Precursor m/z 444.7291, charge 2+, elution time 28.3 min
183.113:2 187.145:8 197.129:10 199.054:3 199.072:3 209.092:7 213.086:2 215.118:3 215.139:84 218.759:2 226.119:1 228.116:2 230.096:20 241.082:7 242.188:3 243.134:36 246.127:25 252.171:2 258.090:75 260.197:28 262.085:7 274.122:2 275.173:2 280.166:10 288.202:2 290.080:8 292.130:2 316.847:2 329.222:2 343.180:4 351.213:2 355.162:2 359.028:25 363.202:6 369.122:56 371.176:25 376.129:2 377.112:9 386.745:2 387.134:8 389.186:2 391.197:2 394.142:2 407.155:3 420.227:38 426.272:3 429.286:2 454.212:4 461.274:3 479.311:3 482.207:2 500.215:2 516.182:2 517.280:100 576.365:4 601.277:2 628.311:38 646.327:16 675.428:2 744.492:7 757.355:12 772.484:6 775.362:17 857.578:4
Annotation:
517.280 y4
215.139 a2
258.090 int PC[Carbamidomethyl]
369.122 int EPC[Carbamidomethyl]-H2O
628.311 y5-H2O
420.227 y3
243.134 b2
260.197 y2
371.176 int PC[Carbamidomethyl]I
246.127 int C[Carbamidomethyl]I-CO
230.096 int PC[Carbamidomethyl]-CO
775.362 y6
646.327 y5
757.355 y6-H2O
387.134 int EPC[Carbamidomethyl]
242.188 y2-H2O
274.122 int C[Carbamidomethyl]I
500.215 int EPC[Carbamidomethyl]I
Top candidate: LEEPC[Carbamidomethyl]IK
Certainty: confident, 99%
Not ruled out: none in contention
PTMs: carbamidomethylation on C5
Elemental formula: C38H65N9O13S
Monoisotopic mass: 887.4423 Da
Error: +1.6 ppm
Share of listed intensity explained: 75%
Cleavages seen: 5 of 6
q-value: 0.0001
Source protein: GTP-binding protein (LMXM_08_29_2200, E9ALK3)
Measured neutral mass: 887.444 Da
Residues the ladder does not order: I6-K7

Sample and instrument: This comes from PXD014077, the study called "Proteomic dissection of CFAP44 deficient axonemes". Derived from Leishmania mexicana MHOM/GT/2001/U1103. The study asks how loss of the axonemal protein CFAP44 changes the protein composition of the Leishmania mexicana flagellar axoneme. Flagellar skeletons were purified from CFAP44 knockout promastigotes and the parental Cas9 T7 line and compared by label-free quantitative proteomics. Sample details: strain: MHOM/GT/2001/U1103 Cas9 T7; material: flagellar skeletons (axonemes) of promastigotes; genotype: parental (Cas9 T7); extract: detergent- and salt-insoluble flagellar skeleton fraction. Digestion enzyme: trypsin. Setup: Q Exactive, HCD.